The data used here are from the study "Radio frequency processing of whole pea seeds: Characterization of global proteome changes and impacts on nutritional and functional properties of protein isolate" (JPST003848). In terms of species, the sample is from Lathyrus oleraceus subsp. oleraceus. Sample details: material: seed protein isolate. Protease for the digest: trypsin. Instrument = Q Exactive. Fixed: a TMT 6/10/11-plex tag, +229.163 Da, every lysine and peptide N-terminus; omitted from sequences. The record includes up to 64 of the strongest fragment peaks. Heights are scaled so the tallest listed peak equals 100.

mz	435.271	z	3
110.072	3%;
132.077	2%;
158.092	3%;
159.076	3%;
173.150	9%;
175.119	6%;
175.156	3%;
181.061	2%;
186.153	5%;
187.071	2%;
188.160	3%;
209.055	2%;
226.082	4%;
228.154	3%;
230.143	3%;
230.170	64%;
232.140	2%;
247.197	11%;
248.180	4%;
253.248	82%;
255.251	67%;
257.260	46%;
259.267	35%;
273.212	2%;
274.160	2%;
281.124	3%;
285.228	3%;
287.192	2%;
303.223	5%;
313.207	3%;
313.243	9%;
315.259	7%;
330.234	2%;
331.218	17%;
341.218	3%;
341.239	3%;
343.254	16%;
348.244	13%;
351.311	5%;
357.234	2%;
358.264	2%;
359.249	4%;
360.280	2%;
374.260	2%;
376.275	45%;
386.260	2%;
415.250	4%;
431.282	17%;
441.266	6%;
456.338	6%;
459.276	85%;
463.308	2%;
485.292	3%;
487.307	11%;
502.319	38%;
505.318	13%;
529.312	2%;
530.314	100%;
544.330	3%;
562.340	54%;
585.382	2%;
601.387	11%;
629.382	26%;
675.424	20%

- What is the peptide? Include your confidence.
  TQAVLGEK
Match confidence: very strong, 99%

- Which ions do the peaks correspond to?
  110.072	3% n/a;
132.077	2% n/a;
158.092	3% n/a;
159.076	3% int GE-CO;
173.150	9% n/a;
175.119	6% n/a;
175.156	3% n/a;
181.061	2% n/a;
186.153	5% n/a;
187.071	2% int GE;
188.160	3% n/a;
209.055	2% n/a;
226.082	4% n/a;
228.154	3% n/a;
230.143	3% n/a;
230.170	64% intact tag;
232.140	2% n/a;
247.197	11% n/a;
248.180	4% n/a;
253.248	82% n/a;
255.251	67% n/a;
257.260	46% n/a;
259.267	35% n/a;
273.212	2% n/a;
274.160	2% n/a;
281.124	3% n/a;
285.228	3% n/a;
287.192	2% n/a;
303.223	5% a1;
313.207	3% n/a;
313.243	9% n/a;
315.259	7% n/a;
330.234	2% n/a;
331.218	17% b1;
341.218	3% int AVLG;
341.239	3% n/a;
343.254	16% n/a;
348.244	13% n/a;
351.311	5% n/a;
357.234	2% n/a;
358.264	2% y1-H2O;
359.249	4% y1-NH3;
360.280	2% n/a;
374.260	2% n/a;
376.275	45% y1;
386.260	2% n/a;
415.250	4% n/a;
431.282	17% a2;
441.266	6% b2-H2O;
456.338	6% n/a;
459.276	85% b2;
463.308	2% n/a;
485.292	3% n/a;
487.307	11% y2-H2O;
502.319	38% a3;
505.318	13% y2;
529.312	2% n/a;
530.314	100% b3;
544.330	3% y3-H2O;
562.340	54% y3;
585.382	2% n/a;
601.387	11% a4;
629.382	26% b4;
675.424	20% y4

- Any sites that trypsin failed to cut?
  It has none.